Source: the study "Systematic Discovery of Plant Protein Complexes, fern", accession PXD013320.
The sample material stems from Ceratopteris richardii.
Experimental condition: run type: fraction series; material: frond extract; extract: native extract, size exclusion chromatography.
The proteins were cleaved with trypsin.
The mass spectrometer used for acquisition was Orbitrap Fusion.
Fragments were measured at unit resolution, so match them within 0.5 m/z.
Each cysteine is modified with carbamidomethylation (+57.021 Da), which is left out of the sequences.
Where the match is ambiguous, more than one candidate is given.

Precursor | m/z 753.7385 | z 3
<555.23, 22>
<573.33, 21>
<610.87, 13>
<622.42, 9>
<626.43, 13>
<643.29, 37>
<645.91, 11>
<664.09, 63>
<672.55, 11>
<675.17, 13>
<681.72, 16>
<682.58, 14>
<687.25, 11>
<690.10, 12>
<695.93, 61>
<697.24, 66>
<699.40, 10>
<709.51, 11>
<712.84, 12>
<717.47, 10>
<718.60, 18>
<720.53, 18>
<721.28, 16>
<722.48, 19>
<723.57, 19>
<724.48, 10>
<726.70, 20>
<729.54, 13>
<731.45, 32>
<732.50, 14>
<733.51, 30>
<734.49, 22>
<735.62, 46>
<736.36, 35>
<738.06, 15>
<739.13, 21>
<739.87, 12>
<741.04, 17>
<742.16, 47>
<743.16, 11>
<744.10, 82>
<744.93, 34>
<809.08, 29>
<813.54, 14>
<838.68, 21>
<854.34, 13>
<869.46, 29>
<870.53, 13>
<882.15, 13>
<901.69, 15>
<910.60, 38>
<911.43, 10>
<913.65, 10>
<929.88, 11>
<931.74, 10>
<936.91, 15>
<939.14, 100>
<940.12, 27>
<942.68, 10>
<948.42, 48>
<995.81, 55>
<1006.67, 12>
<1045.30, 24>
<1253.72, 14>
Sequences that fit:
* VAVLGGSHGGFLSAHLIGQAPDR 99%
Modified residues: none; Formula: C100H159N31O29; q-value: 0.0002; Precursor neutral mass: 2258.194 Da
Ions assigned:
| m/z | ion |
|---|---|
| 939.14 | y(19)++ |
| 697.24 | y(21)+++ |
| 664.09 | y(20)+++ |
| 695.93 | b(15)++ or b(22)+++ |
| 995.81 | y(20)++ |
| 910.60 | y(18)++ |
| 643.29 | y(6) |
| 809.08 | b(17)++ |
| 869.46 | y(8) |
| 1045.30 | y(21)++ |
| 838.68 | y(16)++ |
| 901.69 | b(19)++ or y(18)-H2O++ |
| 936.91 | b(20)++ |
| 1253.72 | b(14) |
| 870.53 | y(8) isotope |
| 882.15 | y(17)++ |
| 712.84 | y(13)++ |
| 1006.67 | y(9) |